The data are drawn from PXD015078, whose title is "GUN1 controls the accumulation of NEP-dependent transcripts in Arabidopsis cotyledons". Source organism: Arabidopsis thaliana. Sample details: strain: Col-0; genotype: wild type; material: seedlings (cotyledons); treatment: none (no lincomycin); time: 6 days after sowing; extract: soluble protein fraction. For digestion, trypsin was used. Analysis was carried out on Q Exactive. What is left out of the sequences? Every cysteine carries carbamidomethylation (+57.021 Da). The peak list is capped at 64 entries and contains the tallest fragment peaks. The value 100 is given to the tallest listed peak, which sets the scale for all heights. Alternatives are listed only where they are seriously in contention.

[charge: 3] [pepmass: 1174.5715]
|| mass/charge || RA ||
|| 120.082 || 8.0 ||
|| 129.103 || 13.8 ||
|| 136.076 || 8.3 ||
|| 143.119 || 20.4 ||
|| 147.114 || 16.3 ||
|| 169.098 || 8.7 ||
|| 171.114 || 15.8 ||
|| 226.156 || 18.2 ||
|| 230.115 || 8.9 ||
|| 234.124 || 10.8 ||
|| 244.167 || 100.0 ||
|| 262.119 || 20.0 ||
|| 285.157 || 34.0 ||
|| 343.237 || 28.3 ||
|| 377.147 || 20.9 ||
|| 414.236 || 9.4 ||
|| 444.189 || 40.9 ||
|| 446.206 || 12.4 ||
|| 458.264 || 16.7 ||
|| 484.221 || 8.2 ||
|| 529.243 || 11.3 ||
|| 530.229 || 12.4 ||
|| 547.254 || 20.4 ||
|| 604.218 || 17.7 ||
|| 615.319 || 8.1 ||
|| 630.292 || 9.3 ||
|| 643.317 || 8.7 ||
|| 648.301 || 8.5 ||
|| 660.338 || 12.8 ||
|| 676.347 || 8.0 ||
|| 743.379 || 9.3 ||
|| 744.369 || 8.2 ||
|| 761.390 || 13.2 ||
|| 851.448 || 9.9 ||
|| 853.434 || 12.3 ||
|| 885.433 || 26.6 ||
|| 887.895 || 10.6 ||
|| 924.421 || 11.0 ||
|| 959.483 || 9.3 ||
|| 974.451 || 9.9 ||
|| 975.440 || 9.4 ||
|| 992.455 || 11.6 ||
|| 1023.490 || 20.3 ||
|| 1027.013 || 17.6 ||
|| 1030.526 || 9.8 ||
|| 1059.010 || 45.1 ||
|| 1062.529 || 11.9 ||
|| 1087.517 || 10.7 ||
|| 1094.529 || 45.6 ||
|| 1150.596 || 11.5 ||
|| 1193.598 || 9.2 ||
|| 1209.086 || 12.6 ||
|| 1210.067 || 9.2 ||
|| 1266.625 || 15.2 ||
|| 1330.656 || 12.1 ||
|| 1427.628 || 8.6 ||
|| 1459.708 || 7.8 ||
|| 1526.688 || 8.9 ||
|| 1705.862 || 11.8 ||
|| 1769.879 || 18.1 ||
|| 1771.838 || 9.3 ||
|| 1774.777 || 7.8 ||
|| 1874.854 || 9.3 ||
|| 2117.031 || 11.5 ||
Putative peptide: GINFDLTCALTQAPSYPNVEHVAGDM(+15.99)FVDVPK - very high, 99%
PTMs: oxidation on M26
Bond coverage: 19 of 31
Protein match: Indole glucosinolate O-methyltransferase 5 (IGMT5, Q9SRD4)
Precursor neutral mass: 3520.693 Da
Residues whose order the peaks leave open: G1-I2, F4-D5, C8-A9, T11-A13, P14-Y16, P17-V19, G24-D25, M26-V28
Ion assignments:
  244.17 y2
  1094.53 y10
  1059.01 y19++
  285.16 b3
  343.24 y3
  885.43 y16++
  377.15 int(NFD)
  547.25 b5
  143.12 a2
  1023.49 y9
  262.12 int(NF)
  226.16 y2-H2O
  1769.88 y16
  1027.01 y19-CH4SO++
  458.26 y4
  147.11 y1
  171.11 b2
  129.10 y1-H2O
  761.39 b7
  660.34 b6
  1209.09 y22++
  530.23 b5-NH3
  853.43 y16-CH4SO++
  1330.66 y12
  1705.86 y16-CH4SO
  992.46 b9
  2117.03 y19
  529.24 b5-H2O
  234.12 int(NF-CO)
  1087.52 b10-H2O
  851.45 y7
  974.45 b9-H2O
  1030.53 y10-CH4SO
  975.44 b9-NH3
  414.24 int(ALTQ)
  743.38 b7-H2O
  1193.60 y11
  230.12 int(TQ)
  169.10 int(AP)
  643.32 b6-NH3
  136.08 Imm-Y
  744.37 b7-NH3
  120.08 Imm-F
  676.35 int(PNVEHV)
  1459.71 y13